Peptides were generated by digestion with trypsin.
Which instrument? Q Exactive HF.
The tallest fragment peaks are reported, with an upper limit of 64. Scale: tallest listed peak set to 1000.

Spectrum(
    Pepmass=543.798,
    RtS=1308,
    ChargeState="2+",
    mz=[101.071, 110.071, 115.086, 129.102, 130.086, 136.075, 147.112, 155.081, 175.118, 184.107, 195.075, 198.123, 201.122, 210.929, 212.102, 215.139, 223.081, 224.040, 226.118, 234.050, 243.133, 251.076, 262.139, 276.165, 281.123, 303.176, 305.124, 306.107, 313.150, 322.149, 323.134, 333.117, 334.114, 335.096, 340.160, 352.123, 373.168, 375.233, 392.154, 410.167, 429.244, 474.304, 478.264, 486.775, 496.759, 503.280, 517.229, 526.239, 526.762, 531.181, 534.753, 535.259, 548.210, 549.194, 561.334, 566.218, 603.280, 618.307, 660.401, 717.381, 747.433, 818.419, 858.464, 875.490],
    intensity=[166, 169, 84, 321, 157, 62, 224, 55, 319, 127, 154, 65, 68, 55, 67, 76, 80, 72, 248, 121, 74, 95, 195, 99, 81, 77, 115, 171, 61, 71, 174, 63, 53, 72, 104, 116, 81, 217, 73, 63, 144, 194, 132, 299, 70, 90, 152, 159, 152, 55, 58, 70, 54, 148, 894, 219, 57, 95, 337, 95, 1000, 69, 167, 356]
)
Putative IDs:
#1 NPQSVSVVTR - very high, 99%
Modified residues: none; Elemental formula: C45H79N15O16; Bonds covered: 9 of 9; Observed mass: 1085.581 Da; Residues the ladder does not order: none
Peak assignments:
immonium Q 101.07
y1 175.12
a2 184.11
b2-NH3 195.08
int. PQ-CO 198.12
int. VT 201.12
b2 212.10
int. PQ 226.12
y2 276.17
int. PQS 313.15
b3-H2O 322.15
b3-NH3 323.13
b3 340.16
y3 375.23
b4-NH3 410.17
y8-H2O²⁺ 429.24
y4 474.30
y9-NH3²⁺ 478.26
y9²⁺ 486.78
y5 561.33
y6 660.40
y7 747.43
y8-NH3 858.46
y8 875.49